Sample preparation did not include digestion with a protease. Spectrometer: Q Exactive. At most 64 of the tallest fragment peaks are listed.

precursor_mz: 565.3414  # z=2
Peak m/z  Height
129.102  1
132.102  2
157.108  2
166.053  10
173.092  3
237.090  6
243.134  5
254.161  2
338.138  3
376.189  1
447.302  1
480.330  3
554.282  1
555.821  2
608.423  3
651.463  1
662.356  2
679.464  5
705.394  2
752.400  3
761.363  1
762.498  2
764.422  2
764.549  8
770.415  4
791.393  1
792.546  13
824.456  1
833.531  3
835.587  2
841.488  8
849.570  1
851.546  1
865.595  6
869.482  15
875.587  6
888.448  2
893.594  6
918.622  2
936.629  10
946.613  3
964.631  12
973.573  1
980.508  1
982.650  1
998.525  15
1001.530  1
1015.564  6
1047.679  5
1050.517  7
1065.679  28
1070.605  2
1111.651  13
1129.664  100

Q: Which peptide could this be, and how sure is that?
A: RPLLKAITAM[Oxidation]
Conf.: confident, 99%
Alternatives: none

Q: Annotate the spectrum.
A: y1 = 166.053, y2-CH4SO = 173.092, y2 = 237.090, b2 = 254.161, y3 = 338.138, b8++ = 447.302, b4 = 480.330, b5 = 608.423, a6 = 651.463, b6 = 679.464, a7 = 764.549, b7 = 792.546, a8 = 865.595, b8-H2O = 875.587, b8 = 893.594, a9 = 936.629, b9-H2O = 946.613, b9 = 964.631, y9 = 973.573

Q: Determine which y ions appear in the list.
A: y1, y2, y3 and y9.

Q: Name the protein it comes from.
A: Probable ATP-dependent RNA helicase DDX27 (DDX27, Q96GQ7), residues 196 to 205.

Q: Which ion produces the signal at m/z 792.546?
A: m/z 792.546 is labelled b7, which refers to the first 7 residues (RPLLKAI), charge 1+.

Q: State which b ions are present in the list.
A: b2, b4, b5, b6, b7, b8 and b9.